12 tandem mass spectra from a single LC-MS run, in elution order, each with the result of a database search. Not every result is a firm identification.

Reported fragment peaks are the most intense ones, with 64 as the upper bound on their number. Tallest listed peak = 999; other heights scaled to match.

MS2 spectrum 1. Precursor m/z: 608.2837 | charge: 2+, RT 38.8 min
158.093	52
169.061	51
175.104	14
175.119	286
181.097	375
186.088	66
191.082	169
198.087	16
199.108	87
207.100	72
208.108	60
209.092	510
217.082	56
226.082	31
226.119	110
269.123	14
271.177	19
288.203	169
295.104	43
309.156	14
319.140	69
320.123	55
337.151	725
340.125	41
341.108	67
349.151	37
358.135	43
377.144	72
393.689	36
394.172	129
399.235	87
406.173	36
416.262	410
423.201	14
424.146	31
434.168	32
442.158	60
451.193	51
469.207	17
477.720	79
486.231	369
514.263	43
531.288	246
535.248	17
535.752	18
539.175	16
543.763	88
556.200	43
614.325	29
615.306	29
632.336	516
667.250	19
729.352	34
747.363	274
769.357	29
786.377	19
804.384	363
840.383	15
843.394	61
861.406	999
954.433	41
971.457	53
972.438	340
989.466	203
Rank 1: EPQGGDTDQLR [near certain, 99%]
Calculated mass: 1214.5527 Da; Precursor mass error: +0.1 ppm; Explained intensity: 80%; Bond coverage: 10 of 10; Order not fixed by the main ion series: none
Matched peaks:
158.093	52	y1-NH3
169.061	51	unassigned
175.104	14	unassigned
175.119	286	y1
181.097	375	unassigned
186.088	66	QG internal
191.082	169	unassigned
198.087	16	unassigned
199.108	87	a2
207.100	72	unassigned
208.108	60	unassigned
209.092	510	b2-H2O
217.082	56	DT internal
226.082	31	unassigned
226.119	110	PQ internal
269.123	14	unassigned
271.177	19	y2-NH3
288.203	169	y2
295.104	43	unassigned
309.156	14	unassigned
319.140	69	unassigned
320.123	55	unassigned
337.151	725	b3-H2O
340.125	41	unassigned
341.108	67	unassigned
349.151	37	unassigned
358.135	43	QGGD internal
377.144	72	unassigned
393.689	36	y7-H2O++
394.172	129	b4-H2O
399.235	87	y3-NH3
406.173	36	unassigned
416.262	410	y3
423.201	14	unassigned
424.146	31	unassigned
434.168	32	unassigned
442.158	60	unassigned
451.193	51	b5-H2O
469.207	17	b5
477.720	79	unassigned
486.231	369	y9-H2O++
514.263	43	y4-NH3
531.288	246	y4
535.248	17	y10-NH3++
535.752	18	y10-NH3++ isotope
539.175	16	unassigned
543.763	88	y10++
556.200	43	unassigned
614.325	29	y5-H2O
615.306	29	y5-NH3
632.336	516	y5
667.250	19	unassigned
729.352	34	y6-H2O
747.363	274	y6
769.357	29	unassigned
786.377	19	y7-H2O
804.384	363	y7
840.383	15	unassigned
843.394	61	y8-H2O
861.406	999	y8
954.433	41	unassigned
971.457	53	y9-H2O
972.438	340	y9-NH3
989.466	203	y9

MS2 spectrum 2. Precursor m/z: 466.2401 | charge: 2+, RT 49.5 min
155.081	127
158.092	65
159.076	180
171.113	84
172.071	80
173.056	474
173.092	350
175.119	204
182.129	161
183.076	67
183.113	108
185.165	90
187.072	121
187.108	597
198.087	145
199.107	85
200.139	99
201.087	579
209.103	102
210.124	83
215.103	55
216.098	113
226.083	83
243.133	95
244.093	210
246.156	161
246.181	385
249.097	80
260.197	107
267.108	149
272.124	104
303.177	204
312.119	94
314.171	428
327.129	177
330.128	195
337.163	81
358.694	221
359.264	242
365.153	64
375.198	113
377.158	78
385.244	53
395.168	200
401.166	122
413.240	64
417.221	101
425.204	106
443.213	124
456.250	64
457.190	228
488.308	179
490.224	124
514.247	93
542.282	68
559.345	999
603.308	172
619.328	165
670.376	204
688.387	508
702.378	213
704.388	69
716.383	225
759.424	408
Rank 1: GDAEAELVK [near certain, 99%]
Calculated mass: 930.4658 Da; Precursor mass error: -0.2 ppm; Explained intensity: 42%; Bond coverage: 6 of 8; Order not fixed by the main ion series: G1-D2, V8-K9
Matched peaks:
155.081	127	unassigned
158.092	65	unassigned
159.076	180	unassigned
171.113	84	unassigned
172.071	80	unassigned
173.056	474	b2
173.092	350	unassigned
175.119	204	unassigned
182.129	161	unassigned
183.076	67	unassigned
183.113	108	unassigned
185.165	90	unassigned
187.072	121	unassigned
187.108	597	unassigned
198.087	145	unassigned
199.107	85	unassigned
200.139	99	unassigned
201.087	579	unassigned
209.103	102	unassigned
210.124	83	unassigned
215.103	55	unassigned
216.098	113	a3
226.083	83	b3-H2O
243.133	95	unassigned
244.093	210	b3
246.156	161	unassigned
246.181	385	y2
249.097	80	unassigned
260.197	107	unassigned
267.108	149	unassigned
272.124	104	AEA internal
303.177	204	unassigned
312.119	94	EAE-H2O internal
314.171	428	AEL internal
327.129	177	unassigned
330.128	195	EAE internal
337.163	81	unassigned
358.694	221	unassigned
359.264	242	y3
365.153	64	unassigned
375.198	113	unassigned
377.158	78	unassigned
385.244	53	unassigned
395.168	200	unassigned
401.166	122	AEAE internal
413.240	64	AELV internal
417.221	101	unassigned
425.204	106	unassigned
443.213	124	EAEL internal
456.250	64	unassigned
457.190	228	unassigned
488.308	179	y4
490.224	124	unassigned
514.247	93	unassigned
542.282	68	unassigned
559.345	999	y5
603.308	172	unassigned
619.328	165	unassigned
670.376	204	y6-H2O
688.387	508	y6
702.378	213	unassigned
704.388	69	unassigned
716.383	225	unassigned
759.424	408	y7
Further peaks fit a co-eluting peptide: QVVLDEAR (2+, m/z 465.26): 175.12 y1 | 246.16 y2 | 375.20 y3 | 490.22 y4 | 603.31 y5 | 702.38 y6

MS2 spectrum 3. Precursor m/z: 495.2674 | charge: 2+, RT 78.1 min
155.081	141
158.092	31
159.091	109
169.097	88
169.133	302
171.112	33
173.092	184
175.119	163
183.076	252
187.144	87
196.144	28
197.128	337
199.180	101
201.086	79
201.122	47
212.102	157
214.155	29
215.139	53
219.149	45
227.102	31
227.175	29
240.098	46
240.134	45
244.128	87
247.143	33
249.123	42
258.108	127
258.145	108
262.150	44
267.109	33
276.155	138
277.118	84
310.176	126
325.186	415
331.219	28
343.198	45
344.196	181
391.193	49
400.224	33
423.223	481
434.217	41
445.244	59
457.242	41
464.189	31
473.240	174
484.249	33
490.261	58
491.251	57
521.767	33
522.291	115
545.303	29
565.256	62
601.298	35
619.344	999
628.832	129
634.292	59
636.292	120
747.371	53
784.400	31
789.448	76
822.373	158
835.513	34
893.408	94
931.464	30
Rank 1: EAGIPVFEK [near certain, 99%]
Calculated mass: 988.5229 Da; Precursor mass error: -2.7 ppm; Explained intensity: 44%; Bond coverage: 6 of 8; Order not fixed by the main ion series: E1-A2, E8-K9
Matched peaks:
155.081	141	unassigned
158.092	31	unassigned
159.091	109	unassigned
169.097	88	unassigned
169.133	302	unassigned
171.112	33	unassigned
173.092	184	a2
175.119	163	unassigned
183.076	252	b2-H2O
187.144	87	unassigned
196.144	28	unassigned
197.128	337	unassigned
199.180	101	unassigned
201.086	79	b2
201.122	47	unassigned
212.102	157	unassigned
214.155	29	unassigned
215.139	53	unassigned
219.149	45	unassigned
227.102	31	unassigned
227.175	29	unassigned
240.098	46	b3-H2O
240.134	45	unassigned
244.128	87	unassigned
247.143	33	unassigned
249.123	42	unassigned
258.108	127	b3
258.145	108	y2-H2O
262.150	44	unassigned
267.109	33	unassigned
276.155	138	y2
277.118	84	unassigned
310.176	126	y5++
325.186	415	unassigned
331.219	28	unassigned
343.198	45	unassigned
344.196	181	PVF internal
391.193	49	unassigned
400.224	33	unassigned
423.223	481	y3
434.217	41	unassigned
445.244	59	unassigned
457.242	41	unassigned
464.189	31	unassigned
473.240	174	PVFE internal
484.249	33	unassigned
490.261	58	unassigned
491.251	57	unassigned
521.767	33	unassigned
522.291	115	y4
545.303	29	unassigned
565.256	62	unassigned
601.298	35	unassigned
619.344	999	y5
628.832	129	unassigned
634.292	59	unassigned
636.292	120	unassigned
747.371	53	unassigned
784.400	31	unassigned
789.448	76	y7
822.373	158	unassigned
835.513	34	unassigned
893.408	94	unassigned
931.464	30	unassigned

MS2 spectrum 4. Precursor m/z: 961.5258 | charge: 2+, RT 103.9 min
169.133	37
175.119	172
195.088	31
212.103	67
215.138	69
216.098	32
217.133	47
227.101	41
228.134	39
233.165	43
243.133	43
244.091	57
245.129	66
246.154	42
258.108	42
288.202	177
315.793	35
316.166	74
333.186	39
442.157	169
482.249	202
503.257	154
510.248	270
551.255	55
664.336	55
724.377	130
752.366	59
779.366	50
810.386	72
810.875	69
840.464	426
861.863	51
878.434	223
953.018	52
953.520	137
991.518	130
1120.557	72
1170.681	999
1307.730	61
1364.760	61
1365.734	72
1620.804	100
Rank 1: EIPFAGHPTIATVAALSAR [very likely, 90%]
Calculated mass: 1921.0421 Da; Precursor mass error: -2.7 ppm; Explained intensity: 55%; Bond coverage: 7 of 18; Order not fixed by the main ion series: E1-I2, P3-A5, P8-L16
Matched peaks:
169.133	37	unassigned
175.119	172	y1
195.088	31	GH internal
212.103	67	unassigned
215.138	69	a2
216.098	32	unassigned
217.133	47	PF-CO internal
227.101	41	unassigned
228.134	39	unassigned
233.165	43	unassigned
243.133	43	b2
244.091	57	unassigned
245.129	66	PF internal
246.154	42	y2
258.108	42	unassigned
288.202	177	unassigned
315.793	35	unassigned
316.166	74	PFA internal
333.186	39	y3
442.157	169	unassigned
482.249	202	unassigned
503.257	154	unassigned
510.248	270	PFAGH internal
551.255	55	unassigned
664.336	55	unassigned
724.377	130	a7
752.366	59	b7
779.366	50	unassigned
810.386	72	unassigned
810.875	69	unassigned
840.464	426	y17++
861.863	51	unassigned
878.434	223	unassigned
953.018	52	parent-NH3++
953.520	137	unassigned
991.518	130	unassigned
1120.557	72	unassigned
1170.681	999	y12
1307.730	61	y13
1364.760	61	y14
1365.734	72	unassigned
1620.804	100	unassigned

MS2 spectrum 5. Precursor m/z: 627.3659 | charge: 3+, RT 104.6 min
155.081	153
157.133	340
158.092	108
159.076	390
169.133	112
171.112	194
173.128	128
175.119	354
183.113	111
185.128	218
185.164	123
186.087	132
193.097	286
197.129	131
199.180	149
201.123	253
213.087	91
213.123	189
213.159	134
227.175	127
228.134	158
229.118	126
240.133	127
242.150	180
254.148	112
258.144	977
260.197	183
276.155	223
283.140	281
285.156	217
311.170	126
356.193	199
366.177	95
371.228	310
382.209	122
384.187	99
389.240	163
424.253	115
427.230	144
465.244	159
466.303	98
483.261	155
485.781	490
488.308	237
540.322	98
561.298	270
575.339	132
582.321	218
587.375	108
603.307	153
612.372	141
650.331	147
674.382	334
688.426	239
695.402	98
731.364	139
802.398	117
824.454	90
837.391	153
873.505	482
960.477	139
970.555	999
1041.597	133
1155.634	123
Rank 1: SAVLLAGLNAPGQTVVIEK [near certain, 99%]
Calculated mass: 1879.0779 Da; Precursor mass error: -1.1 ppm; Explained intensity: 49%; Bond coverage: 13 of 18; Order not fixed by the main ion series: S1-A2, L5-G7, G12-Q13, E18-K19
Matched peaks:
155.081	153	unassigned
157.133	340	unassigned
158.092	108	unassigned
159.076	390	b2
169.133	112	unassigned
171.112	194	unassigned
173.128	128	unassigned
175.119	354	unassigned
183.113	111	unassigned
185.128	218	unassigned
185.164	123	unassigned
186.087	132	unassigned
193.097	286	unassigned
197.129	131	unassigned
199.180	149	unassigned
201.123	253	unassigned
213.087	91	unassigned
213.123	189	unassigned
213.159	134	unassigned
227.175	127	unassigned
228.134	158	unassigned
229.118	126	unassigned
240.133	127	b3-H2O
242.150	180	LAG internal
254.148	112	unassigned
258.144	977	b3
260.197	183	unassigned
276.155	223	y2
283.140	281	NAP internal
285.156	217	GLN internal
311.170	126	unassigned
356.193	199	AGLN internal
366.177	95	unassigned
371.228	310	b4
382.209	122	unassigned
384.187	99	PGQT internal
389.240	163	y3
424.253	115	unassigned
427.230	144	unassigned
465.244	159	unassigned
466.303	98	b5-H2O
483.261	155	unassigned
485.781	490	y9++
488.308	237	y4
540.322	98	unassigned
561.298	270	unassigned
575.339	132	unassigned
582.321	218	PGQTVV internal
587.375	108	y5
603.307	153	unassigned
612.372	141	b7
650.331	147	unassigned
674.382	334	unassigned
688.426	239	y6
695.402	98	unassigned
731.364	139	unassigned
802.398	117	unassigned
824.454	90	unassigned
837.391	153	unassigned
873.505	482	y8
960.477	139	unassigned
970.555	999	y9
1041.597	133	y10
1155.634	123	y11

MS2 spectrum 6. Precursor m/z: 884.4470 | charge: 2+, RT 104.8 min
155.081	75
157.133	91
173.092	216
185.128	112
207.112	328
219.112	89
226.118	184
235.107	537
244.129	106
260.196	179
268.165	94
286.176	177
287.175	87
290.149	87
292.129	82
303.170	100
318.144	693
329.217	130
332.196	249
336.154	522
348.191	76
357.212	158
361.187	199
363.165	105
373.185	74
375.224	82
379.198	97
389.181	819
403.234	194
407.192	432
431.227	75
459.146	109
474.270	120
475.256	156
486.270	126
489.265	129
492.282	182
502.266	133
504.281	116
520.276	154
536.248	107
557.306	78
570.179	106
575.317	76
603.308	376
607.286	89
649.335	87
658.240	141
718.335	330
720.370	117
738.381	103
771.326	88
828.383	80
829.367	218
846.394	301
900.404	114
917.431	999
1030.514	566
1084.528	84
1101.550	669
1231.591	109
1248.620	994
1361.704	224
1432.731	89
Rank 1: YATAIFAIAQDNNDLK [near certain, 99%]
Calculated mass: 1766.8839 Da; Precursor mass error: -2.5 ppm; Explained intensity: 84%; Bond coverage: 13 of 15; Order not fixed by the main ion series: Y1-A2, L15-K16
Matched peaks:
155.081	75	AT-H2O internal
157.133	91	AI-CO internal
173.092	216	AT internal
185.128	112	AI internal
207.112	328	a2
219.112	89	FA internal
226.118	184	ATA-H2O internal
235.107	537	b2
244.129	106	ATA internal
260.196	179	y2
268.165	94	TAI-H2O internal
286.176	177	TAI internal
287.175	87	unassigned
290.149	87	unassigned
292.129	82	unassigned
303.170	100	unassigned
318.144	693	b3-H2O
329.217	130	unassigned
332.196	249	AIF internal
336.154	522	b3
348.191	76	unassigned
357.212	158	y3-H2O
361.187	199	unassigned
363.165	105	unassigned
373.185	74	unassigned
375.224	82	y3
379.198	97	a4
389.181	819	b4-H2O
403.234	194	AIFA internal
407.192	432	b4
431.227	75	unassigned
459.146	109	DNND internal
474.270	120	unassigned
475.256	156	unassigned
486.270	126	unassigned
489.265	129	y4
492.282	182	a5
502.266	133	b5-H2O
504.281	116	unassigned
520.276	154	b5
536.248	107	unassigned
557.306	78	unassigned
570.179	106	unassigned
575.317	76	unassigned
603.308	376	y5
607.286	89	unassigned
649.335	87	b6-H2O
658.240	141	unassigned
718.335	330	y6
720.370	117	b7-H2O
738.381	103	b7
771.326	88	unassigned
828.383	80	y7-H2O
829.367	218	y7-NH3
846.394	301	y7
900.404	114	y8-NH3
917.431	999	y8
1030.514	566	y9
1084.528	84	y10-NH3
1101.550	669	y10
1231.591	109	y11-NH3
1248.620	994	y11
1361.704	224	y12
1432.731	89	y13

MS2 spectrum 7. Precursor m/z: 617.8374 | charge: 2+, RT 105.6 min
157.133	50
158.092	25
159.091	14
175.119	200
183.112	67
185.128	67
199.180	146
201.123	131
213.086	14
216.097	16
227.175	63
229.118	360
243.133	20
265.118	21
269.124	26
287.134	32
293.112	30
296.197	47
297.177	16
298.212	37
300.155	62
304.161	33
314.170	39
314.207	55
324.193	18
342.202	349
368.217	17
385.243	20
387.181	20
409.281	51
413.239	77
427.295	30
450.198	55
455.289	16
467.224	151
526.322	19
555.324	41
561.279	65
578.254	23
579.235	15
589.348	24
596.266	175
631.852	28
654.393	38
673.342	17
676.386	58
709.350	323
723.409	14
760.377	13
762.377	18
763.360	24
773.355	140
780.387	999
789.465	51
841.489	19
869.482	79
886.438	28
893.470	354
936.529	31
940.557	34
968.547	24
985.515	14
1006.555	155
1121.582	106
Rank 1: LDLIALEYER [near certain, 99%]
Calculated mass: 1233.6605 Da; Precursor mass error: -0.2 ppm; Explained intensity: 79%; Bond coverage: 9 of 9; Order not fixed by the main ion series: none
Matched peaks:
157.133	50	IA-CO internal
158.092	25	y1-NH3
159.091	14	unassigned
175.119	200	y1
183.112	67	unassigned
185.128	67	IA internal
199.180	146	LI-CO internal
201.123	131	a2
213.086	14	unassigned
216.097	16	unassigned
227.175	63	LI internal
229.118	360	b2
243.133	20	LE internal
265.118	21	EY-CO internal
269.124	26	unassigned
287.134	32	y2-NH3
293.112	30	EY internal
296.197	47	unassigned
297.177	16	unassigned
298.212	37	LIA internal
300.155	62	unassigned
304.161	33	y2
314.170	39	ALE internal
314.207	55	a3
324.193	18	b3-H2O
342.202	349	b3
368.217	17	unassigned
385.243	20	unassigned
387.181	20	unassigned
409.281	51	unassigned
413.239	77	DLIA internal
427.295	30	unassigned
450.198	55	y3-NH3
455.289	16	b4
467.224	151	y3
526.322	19	b5
555.324	41	unassigned
561.279	65	unassigned
578.254	23	y4-H2O
579.235	15	y4-NH3
589.348	24	unassigned
596.266	175	y4
631.852	28	unassigned
654.393	38	unassigned
673.342	17	unassigned
676.386	58	unassigned
709.350	323	y5
723.409	14	unassigned
760.377	13	unassigned
762.377	18	y6-H2O
763.360	24	y6-NH3
773.355	140	unassigned
780.387	999	y6
789.465	51	unassigned
841.489	19	unassigned
869.482	79	unassigned
886.438	28	unassigned
893.470	354	y7
936.529	31	unassigned
940.557	34	unassigned
968.547	24	unassigned
985.515	14	unassigned
1006.555	155	y8
1121.582	106	y9
Further peaks fit a co-eluting peptide: ARDVLVSQVLPDWAER (3+, m/z 618.67): 555.32 b5 | 561.28 y4 | 654.39 b6 | 773.36 y6 | 869.48 b8 | 886.44 y7 | 968.55 b9

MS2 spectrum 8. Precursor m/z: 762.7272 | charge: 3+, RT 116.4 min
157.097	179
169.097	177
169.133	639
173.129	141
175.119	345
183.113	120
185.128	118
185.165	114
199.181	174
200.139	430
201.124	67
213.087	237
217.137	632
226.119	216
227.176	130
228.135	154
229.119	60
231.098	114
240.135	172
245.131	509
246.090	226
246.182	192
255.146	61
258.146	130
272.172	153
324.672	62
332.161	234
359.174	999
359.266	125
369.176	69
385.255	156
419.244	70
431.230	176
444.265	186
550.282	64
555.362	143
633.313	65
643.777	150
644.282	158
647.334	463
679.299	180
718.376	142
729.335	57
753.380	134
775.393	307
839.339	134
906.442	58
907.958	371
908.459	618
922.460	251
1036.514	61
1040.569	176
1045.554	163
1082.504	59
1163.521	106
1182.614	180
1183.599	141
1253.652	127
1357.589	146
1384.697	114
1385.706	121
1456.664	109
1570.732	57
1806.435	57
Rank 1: LMNIPAYVMAHGDDTAGAVLVK [very likely, 90%]
Calculated mass: 2285.1548 Da; Precursor mass error: +2.2 ppm; Explained intensity: 38%; Bond coverage: 9 of 21; Order not fixed by the main ion series: L1-M2, P5-V8, G12-V19, V21-K22
Matched peaks:
157.097	179	unassigned
169.097	177	unassigned
169.133	639	unassigned
173.129	141	unassigned
175.119	345	unassigned
183.113	120	unassigned
185.128	118	unassigned
185.165	114	unassigned
199.181	174	unassigned
200.139	430	unassigned
201.124	67	unassigned
213.087	237	unassigned
217.137	632	a2
226.119	216	unassigned
227.176	130	unassigned
228.135	154	GAV internal
229.119	60	unassigned
231.098	114	unassigned
240.135	172	unassigned
245.131	509	b2
246.090	226	unassigned
246.182	192	y2
255.146	61	unassigned
258.146	130	unassigned
272.172	153	unassigned
324.672	62	unassigned
332.161	234	PAY internal
359.174	999	b3
359.266	125	y3
369.176	69	unassigned
385.255	156	unassigned
419.244	70	unassigned
431.230	176	PAYV internal
444.265	186	unassigned
550.282	64	unassigned
555.362	143	unassigned
633.313	65	unassigned
643.777	150	unassigned
644.282	158	unassigned
647.334	463	unassigned
679.299	180	unassigned
718.376	142	unassigned
729.335	57	unassigned
753.380	134	unassigned
775.393	307	unassigned
839.339	134	unassigned
906.442	58	unassigned
907.958	371	y18++
908.459	618	y18++ isotope
922.460	251	unassigned
1036.514	61	unassigned
1040.569	176	unassigned
1045.554	163	y11
1082.504	59	unassigned
1163.521	106	unassigned
1182.614	180	y12
1183.599	141	unassigned
1253.652	127	y13
1357.589	146	unassigned
1384.697	114	y14
1385.706	121	y14 isotope
1456.664	109	unassigned
1570.732	57	unassigned
1806.435	57	unassigned

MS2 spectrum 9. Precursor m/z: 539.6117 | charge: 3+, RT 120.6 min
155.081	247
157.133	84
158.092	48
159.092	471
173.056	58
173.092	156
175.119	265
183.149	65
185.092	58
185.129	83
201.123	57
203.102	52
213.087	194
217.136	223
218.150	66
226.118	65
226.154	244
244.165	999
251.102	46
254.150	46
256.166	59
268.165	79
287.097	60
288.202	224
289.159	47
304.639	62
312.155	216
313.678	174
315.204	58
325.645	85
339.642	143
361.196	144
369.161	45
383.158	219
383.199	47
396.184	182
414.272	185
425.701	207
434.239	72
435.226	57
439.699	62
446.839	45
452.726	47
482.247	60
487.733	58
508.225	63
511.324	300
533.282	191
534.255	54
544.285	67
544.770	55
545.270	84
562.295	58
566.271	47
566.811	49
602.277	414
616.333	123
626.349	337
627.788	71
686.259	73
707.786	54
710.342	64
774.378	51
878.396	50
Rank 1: (+42.01)-MSEFLDILTHGRR [very likely, 90%]
Calculated mass: 1615.8141 Da; Precursor mass error: -0.5 ppm; Explained intensity: 10%; Bond coverage: 3 of 12; Order not fixed by the main ion series: M1-I7, T9-R12
Matched peaks:
155.081	247	unassigned
157.133	84	unassigned
158.092	48	y1-NH3
159.092	471	unassigned
173.056	58	unassigned
173.092	156	unassigned
175.119	265	y1
183.149	65	unassigned
185.092	58	unassigned
185.129	83	unassigned
201.123	57	unassigned
203.102	52	unassigned
213.087	194	unassigned
217.136	223	unassigned
218.150	66	unassigned
226.118	65	unassigned
226.154	244	unassigned
244.165	999	unassigned
251.102	46	unassigned
254.150	46	unassigned
256.166	59	unassigned
268.165	79	unassigned
287.097	60	unassigned
288.202	224	unassigned
289.159	47	unassigned
304.639	62	unassigned
312.155	216	unassigned
313.678	174	y5++
315.204	58	unassigned
325.645	85	unassigned
339.642	143	unassigned
361.196	144	unassigned
369.161	45	unassigned
383.158	219	unassigned
383.199	47	unassigned
396.184	182	unassigned
414.272	185	unassigned
425.701	207	unassigned
434.239	72	unassigned
435.226	57	unassigned
439.699	62	unassigned
446.839	45	unassigned
452.726	47	unassigned
482.247	60	unassigned
487.733	58	unassigned
508.225	63	unassigned
511.324	300	unassigned
533.282	191	unassigned
534.255	54	unassigned
544.285	67	unassigned
544.770	55	unassigned
545.270	84	unassigned
562.295	58	unassigned
566.271	47	unassigned
566.811	49	unassigned
602.277	414	unassigned
616.333	123	unassigned
626.349	337	y5
627.788	71	unassigned
686.259	73	unassigned
707.786	54	unassigned
710.342	64	unassigned
774.378	51	unassigned
878.396	50	b7

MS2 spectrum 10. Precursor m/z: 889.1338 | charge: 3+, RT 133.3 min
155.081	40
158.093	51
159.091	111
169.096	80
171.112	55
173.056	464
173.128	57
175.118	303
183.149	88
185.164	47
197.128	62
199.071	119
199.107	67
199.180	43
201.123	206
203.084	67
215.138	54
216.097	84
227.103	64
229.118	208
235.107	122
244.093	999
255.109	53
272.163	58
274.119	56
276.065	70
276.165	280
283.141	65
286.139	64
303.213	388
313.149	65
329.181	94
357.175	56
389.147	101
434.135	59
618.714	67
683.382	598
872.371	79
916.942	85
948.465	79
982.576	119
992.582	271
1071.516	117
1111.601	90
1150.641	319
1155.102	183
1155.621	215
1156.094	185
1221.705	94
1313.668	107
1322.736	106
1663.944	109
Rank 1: DGAISAC(+57.02)DIVIDLTAGTPLVPAPDKR [very likely, 90%]
Calculated mass: 2664.3793 Da; Precursor mass error: +0.1 ppm; Explained intensity: 69%; Bond coverage: 12 of 25; Order not fixed by the main ion series: D1-G2, A6-V10, I11-L13, G16-T17, P18-V20, P21-D24
Matched peaks:
155.081	40	unassigned
158.093	51	y1-NH3
159.091	111	unassigned
169.096	80	PA internal
171.112	55	TP-CO internal
173.056	464	b2
173.128	57	IS-CO internal
175.118	303	y1
183.149	88	unassigned
185.164	47	unassigned
197.128	62	VP internal
199.071	119	unassigned
199.107	67	TP internal
199.180	43	unassigned
201.123	206	IS internal
203.084	67	unassigned
215.138	54	LT internal
216.097	84	a3
227.103	64	unassigned
229.118	208	DI internal
235.107	122	unassigned
244.093	999	b3
255.109	53	unassigned
272.163	58	unassigned
274.119	56	unassigned
276.065	70	C(+57.02)D internal
276.165	280	unassigned
283.141	65	unassigned
286.139	64	unassigned
303.213	388	y2
313.149	65	unassigned
329.181	94	a4
357.175	56	b4
389.147	101	C(+57.02)DI internal
434.135	59	SAC(+57.02)D internal
618.714	67	unassigned
683.382	598	y6
872.371	79	unassigned
916.942	85	unassigned
948.465	79	unassigned
982.576	119	unassigned
992.582	271	y9
1071.516	117	unassigned
1111.601	90	y21++
1150.641	319	y11
1155.102	183	y22++
1155.621	215	unassigned
1156.094	185	unassigned
1221.705	94	y12
1313.668	107	unassigned
1322.736	106	y13
1663.944	109	y16

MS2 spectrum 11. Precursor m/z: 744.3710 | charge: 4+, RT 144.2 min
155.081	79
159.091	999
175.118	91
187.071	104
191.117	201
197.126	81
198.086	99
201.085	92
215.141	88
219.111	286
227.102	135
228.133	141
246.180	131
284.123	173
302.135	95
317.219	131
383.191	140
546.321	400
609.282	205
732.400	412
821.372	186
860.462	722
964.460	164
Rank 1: AFVTEAMALLPEGPLDADSWGAWTQAVK [very likely, 90%]
Calculated mass: 2973.4582 Da; Precursor mass error: -1.1 ppm; Explained intensity: 90%; Bond coverage: 8 of 27; Order not fixed by the main ion series: A1-F2, V3-A8, P11-W20, G21-A22, T24-Q25, V27-K28
Matched peaks:
155.081	79	GP internal
159.091	999	immonium W
175.118	91	unassigned
187.071	104	EG internal
191.117	201	a2
197.126	81	unassigned
198.086	99	unassigned
201.085	92	EA internal
215.141	88	unassigned
219.111	286	b2
227.102	135	PE internal
228.133	141	unassigned
246.180	131	y2
284.123	173	PEG internal
302.135	95	TEA internal
317.219	131	y3
383.191	140	GPLD internal
546.321	400	y5
609.282	205	PEGPLD internal
732.400	412	y6
821.372	186	b8
860.462	722	y8
964.460	164	y18++

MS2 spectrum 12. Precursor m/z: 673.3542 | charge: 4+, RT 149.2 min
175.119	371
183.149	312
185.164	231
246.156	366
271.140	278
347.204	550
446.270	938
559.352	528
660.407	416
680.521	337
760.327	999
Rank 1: DADKGAAMLEAAQVLVDQGFTLVATR [toss-up, 60%]; something unlisted [toss-up, 40%]
Matched peaks:
175.119	371	y1
183.149	312	unassigned
185.164	231	unassigned
246.156	366	unassigned
271.140	278	AAQ internal
347.204	550	y3
446.270	938	y4
559.352	528	y5
660.407	416	y6
680.521	337	unassigned
760.327	999	b8

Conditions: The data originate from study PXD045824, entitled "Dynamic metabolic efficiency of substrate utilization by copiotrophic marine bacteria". The study's record names Alteromonas macleodii and Ruegeria pomeroyi DSS-3. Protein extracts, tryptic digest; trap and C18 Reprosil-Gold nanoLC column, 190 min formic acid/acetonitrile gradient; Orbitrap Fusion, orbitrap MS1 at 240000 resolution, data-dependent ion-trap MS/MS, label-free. Conditions of this sample: strain: DSS-3; material: cells; medium: acetate. The protease here was trypsin. For these measurements the instrument was Orbitrap Fusion.